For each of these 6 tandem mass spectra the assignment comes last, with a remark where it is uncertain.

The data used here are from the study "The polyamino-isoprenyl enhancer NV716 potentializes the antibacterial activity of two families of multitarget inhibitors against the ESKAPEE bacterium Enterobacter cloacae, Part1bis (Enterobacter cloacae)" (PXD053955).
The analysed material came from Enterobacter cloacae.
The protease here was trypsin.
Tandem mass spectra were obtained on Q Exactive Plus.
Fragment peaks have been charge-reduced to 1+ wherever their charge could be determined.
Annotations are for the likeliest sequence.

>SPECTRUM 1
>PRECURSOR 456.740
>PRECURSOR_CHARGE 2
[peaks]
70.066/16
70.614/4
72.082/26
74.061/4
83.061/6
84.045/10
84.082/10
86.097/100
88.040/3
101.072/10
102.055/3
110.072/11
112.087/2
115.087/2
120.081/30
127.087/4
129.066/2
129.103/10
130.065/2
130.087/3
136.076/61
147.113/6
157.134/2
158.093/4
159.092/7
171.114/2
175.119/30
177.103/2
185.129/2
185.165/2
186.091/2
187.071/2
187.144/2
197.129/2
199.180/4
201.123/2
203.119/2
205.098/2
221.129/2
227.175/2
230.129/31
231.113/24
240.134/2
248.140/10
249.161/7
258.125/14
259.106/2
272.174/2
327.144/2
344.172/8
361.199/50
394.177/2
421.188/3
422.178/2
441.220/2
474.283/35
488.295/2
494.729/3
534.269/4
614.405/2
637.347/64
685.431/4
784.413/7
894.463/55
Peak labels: no ion series assigned
Proposed sequence: not identified

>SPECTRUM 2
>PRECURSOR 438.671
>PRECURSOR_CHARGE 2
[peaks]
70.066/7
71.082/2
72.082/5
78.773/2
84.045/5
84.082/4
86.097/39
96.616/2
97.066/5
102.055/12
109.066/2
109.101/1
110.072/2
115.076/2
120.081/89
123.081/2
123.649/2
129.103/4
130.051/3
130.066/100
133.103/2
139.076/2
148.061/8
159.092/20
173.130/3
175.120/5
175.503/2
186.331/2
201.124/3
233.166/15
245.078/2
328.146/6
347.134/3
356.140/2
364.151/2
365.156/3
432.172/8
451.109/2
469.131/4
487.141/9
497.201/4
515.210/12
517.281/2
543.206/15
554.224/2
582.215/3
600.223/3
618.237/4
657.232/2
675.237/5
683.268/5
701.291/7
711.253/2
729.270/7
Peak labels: no ion series assigned
Proposed sequence: unknown

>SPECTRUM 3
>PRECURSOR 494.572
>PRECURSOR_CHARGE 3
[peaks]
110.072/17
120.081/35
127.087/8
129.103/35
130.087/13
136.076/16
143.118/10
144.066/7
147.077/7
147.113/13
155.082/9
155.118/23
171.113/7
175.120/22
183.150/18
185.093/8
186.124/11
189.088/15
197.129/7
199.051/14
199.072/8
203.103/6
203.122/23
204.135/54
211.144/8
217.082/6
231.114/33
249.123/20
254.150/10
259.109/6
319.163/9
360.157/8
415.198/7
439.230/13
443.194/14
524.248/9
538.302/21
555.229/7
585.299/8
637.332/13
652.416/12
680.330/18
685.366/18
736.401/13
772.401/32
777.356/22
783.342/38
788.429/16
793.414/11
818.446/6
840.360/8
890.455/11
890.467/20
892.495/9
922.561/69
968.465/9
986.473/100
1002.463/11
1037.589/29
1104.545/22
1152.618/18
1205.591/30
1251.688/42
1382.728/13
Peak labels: no ion series assigned
Proposed sequence: unassigned

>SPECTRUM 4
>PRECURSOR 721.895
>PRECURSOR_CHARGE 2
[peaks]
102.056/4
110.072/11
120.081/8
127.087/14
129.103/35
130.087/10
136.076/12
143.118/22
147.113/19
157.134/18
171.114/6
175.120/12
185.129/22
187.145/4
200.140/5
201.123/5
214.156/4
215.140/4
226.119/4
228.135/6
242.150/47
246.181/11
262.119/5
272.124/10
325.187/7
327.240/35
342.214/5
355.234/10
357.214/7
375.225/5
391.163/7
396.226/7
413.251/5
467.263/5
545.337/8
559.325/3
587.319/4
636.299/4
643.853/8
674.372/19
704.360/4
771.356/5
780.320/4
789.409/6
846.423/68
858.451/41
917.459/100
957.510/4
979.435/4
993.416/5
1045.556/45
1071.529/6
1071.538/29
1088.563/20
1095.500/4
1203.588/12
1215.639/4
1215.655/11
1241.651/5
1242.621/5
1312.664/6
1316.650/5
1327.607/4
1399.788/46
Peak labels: no ion series assigned
Proposed sequence: none found

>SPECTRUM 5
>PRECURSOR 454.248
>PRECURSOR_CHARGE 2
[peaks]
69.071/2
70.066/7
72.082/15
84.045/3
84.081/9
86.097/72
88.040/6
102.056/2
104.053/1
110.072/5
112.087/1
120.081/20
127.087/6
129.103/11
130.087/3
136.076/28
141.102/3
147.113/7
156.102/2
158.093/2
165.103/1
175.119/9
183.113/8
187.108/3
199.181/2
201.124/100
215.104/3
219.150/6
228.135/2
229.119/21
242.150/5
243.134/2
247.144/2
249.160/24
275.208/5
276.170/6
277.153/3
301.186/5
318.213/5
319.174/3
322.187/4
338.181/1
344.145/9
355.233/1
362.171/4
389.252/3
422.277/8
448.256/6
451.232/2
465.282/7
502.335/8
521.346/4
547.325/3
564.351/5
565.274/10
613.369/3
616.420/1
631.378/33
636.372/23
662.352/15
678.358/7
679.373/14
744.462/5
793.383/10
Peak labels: no ion series assigned
Proposed sequence: no confident match

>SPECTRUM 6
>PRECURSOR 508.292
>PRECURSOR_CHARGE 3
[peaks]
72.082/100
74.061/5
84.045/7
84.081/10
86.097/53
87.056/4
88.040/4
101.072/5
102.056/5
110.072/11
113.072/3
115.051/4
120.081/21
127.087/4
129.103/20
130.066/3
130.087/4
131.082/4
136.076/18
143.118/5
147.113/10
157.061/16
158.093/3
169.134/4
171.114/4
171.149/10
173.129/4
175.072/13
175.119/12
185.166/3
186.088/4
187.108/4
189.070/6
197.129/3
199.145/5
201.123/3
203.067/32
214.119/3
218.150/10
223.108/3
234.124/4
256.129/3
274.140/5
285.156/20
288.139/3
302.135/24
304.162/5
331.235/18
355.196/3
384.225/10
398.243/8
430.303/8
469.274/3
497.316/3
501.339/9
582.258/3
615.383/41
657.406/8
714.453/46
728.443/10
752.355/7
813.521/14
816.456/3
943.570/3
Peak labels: no ion series assigned
Proposed sequence: no confident match